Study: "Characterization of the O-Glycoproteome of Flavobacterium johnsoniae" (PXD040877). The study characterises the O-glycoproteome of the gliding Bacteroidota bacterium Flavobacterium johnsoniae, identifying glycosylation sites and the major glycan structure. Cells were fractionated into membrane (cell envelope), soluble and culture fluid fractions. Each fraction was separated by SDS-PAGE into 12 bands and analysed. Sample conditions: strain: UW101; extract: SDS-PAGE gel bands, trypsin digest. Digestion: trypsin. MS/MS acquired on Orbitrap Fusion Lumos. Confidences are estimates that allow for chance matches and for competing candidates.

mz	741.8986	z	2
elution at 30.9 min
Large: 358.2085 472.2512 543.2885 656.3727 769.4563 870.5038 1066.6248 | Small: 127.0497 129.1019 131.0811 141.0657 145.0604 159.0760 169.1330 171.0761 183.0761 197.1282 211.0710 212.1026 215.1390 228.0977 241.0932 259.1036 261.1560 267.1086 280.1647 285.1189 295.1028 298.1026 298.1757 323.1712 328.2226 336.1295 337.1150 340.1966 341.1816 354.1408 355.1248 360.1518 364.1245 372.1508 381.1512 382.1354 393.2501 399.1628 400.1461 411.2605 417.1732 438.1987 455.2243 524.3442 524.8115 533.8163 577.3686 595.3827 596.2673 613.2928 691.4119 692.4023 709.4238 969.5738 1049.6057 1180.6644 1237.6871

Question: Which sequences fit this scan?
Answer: GTSGNPVTLIANPNK
Chance of being right: 99%

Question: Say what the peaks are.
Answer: int SG-18 (127.0497) | y1-18 (129.1019) | a2 (131.0811) | b2-18 (141.0657) | int SG (145.0604) | b2 (159.0760) | int PV-28 (169.1330) | int PV (197.1282) | int NP (212.1026) | int TL (215.1390) | b3-18 (228.0977) | int SGN-18 (241.0932) | int SGN (259.1036) | y2 (261.1560) | int PVT-18 (280.1647) | b4-18 (285.1189) | int PVT (298.1757) | int TLI (328.2226) | y3-18 (340.1966) | y3-17 (341.1816) | y3 (358.2085) | int TSGN (360.1518) | b5-18 (399.1628) | b5-17 (400.1461) | int PVTL (411.2605) | b5 (417.1732) | y4-17 (455.2243) | y4 (472.2512) | int PVTLI (524.3442) | y10-18^2 (524.8115) | y10^2 (533.8163) | y5 (543.2885) | int PVTLIA (595.3827) | b7-17 (596.2673) | b7 (613.2928) | y6 (656.3727) | y7 (769.4563) | y8 (870.5038) | y9 (969.5738) | y10-17 (1049.6057) | y10 (1066.6248) | y11 (1180.6644) | y12 (1237.6871)

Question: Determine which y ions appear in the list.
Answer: y2, y3, y4, y5, y6, y7, y8, y9, y10, y11 and y12.

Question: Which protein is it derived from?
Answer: DUF5977 domain-containing protein (Fjoh_2055, A5FI79), residues 42 to 56.

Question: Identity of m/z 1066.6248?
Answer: The peak at m/z 1066.6248 is the ion y10, which here means the last 10 residues (PVTLIANPNK), charge 1+.

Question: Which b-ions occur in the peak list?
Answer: b2, b5 and b7.